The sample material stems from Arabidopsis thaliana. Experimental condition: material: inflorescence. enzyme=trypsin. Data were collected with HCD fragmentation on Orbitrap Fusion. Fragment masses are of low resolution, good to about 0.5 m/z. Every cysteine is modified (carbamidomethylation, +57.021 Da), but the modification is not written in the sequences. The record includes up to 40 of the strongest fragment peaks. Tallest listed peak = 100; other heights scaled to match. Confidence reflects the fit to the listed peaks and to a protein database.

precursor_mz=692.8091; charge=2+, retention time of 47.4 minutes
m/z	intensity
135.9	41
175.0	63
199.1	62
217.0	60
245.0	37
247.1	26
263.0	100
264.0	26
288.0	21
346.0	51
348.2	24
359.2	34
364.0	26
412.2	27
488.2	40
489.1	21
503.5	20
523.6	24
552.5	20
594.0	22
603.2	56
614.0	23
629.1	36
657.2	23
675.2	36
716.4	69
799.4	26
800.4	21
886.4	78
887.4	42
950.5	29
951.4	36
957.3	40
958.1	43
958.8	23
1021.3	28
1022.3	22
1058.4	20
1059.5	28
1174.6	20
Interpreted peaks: 263.0 [b2] | 716.4 [y6] | 175.0 [y1] | 603.2 [y5] | 346.0 [b3-H2O] | 488.2 [y4] | 245.0 [b2-H2O] | 359.2 [y3] | 950.5 [y8] | 1021.3 [y9] | 364.0 [b3] | 1022.3 [y9 13C] | 288.0 [y2]
Call: M(ox)DTASM(ox)LDEAIR - 99%
PTMs: oxidation on M1 and oxidation on M6; Molecular formula: C54H93N15O23S2; Calculated mass: 1383.6010 Da; Share of listed intensity explained: 40%; Bond coverage: 9 of 11; Neutral mass: 1383.604 Da